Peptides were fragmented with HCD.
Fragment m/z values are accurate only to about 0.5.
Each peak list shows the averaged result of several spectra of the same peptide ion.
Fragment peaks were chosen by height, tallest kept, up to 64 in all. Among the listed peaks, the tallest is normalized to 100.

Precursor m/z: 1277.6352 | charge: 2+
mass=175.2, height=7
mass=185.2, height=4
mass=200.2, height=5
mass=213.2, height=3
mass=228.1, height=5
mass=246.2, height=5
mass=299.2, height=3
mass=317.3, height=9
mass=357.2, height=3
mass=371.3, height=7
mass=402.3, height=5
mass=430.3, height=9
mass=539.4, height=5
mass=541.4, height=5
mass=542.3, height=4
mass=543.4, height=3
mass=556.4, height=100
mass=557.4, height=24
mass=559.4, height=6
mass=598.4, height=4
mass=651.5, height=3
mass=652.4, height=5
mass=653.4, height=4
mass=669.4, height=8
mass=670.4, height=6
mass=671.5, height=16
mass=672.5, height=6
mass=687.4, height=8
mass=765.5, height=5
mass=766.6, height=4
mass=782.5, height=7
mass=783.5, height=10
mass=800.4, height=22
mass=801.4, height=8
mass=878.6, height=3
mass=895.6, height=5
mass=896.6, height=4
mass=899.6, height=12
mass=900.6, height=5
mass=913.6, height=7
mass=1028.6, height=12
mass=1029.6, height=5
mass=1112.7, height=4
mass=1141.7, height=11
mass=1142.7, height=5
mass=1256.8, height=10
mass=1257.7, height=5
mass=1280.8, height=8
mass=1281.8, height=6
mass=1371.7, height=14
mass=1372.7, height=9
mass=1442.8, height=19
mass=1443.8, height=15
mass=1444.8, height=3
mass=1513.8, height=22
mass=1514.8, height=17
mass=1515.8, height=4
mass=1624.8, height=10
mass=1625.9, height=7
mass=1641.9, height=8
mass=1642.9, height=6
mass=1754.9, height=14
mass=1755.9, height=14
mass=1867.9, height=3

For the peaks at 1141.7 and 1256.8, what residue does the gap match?
The spacing comes out at 115.1. That corresponds to aspartate (D), residue mass 115.0.

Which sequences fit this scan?
TTNIEQILQAADDIEVEDPNVAR, 0.99

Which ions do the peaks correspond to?
556.4: y5, 557.4: y5 M+1, 800.4: y7 or b7, 1513.8: y14, 1442.8: y13, 1514.8: y14 M+1, 671.5: y6, 1443.8: y13 M+1, 1371.7: y12, 1755.9: y16 M+1, 1754.9: y16, 1028.6: y9, 899.6: y8, 1141.7: y10, 1256.8: y11, 783.5: b7-NH3 or y7-NH3, 1624.8: y15-NH3, 317.3: b3, 430.3: b4, 1372.7: y12 M+1, 1280.8: b12-H2O, 1641.9: y15, 669.4: b6-H2O, 687.4: b6, 1625.9: y15-NH3 M+1, 913.6: b8, 1642.9: y15 M+1, 672.5: y6 M+1, 559.4: b5, 1029.6: y9 M+1, 895.6: b8-H2O, 402.3: a4, 246.2: y2, 541.4: b5-H2O, 900.6: y8 M+1, 539.4: y5-NH3, 1142.7: y10 M+1, 1257.7: y11 M+1, 228.1: y2-H2O, 185.2: b2-H2O, 1112.7: b10, 299.2: b3-H2O, 1867.9: y17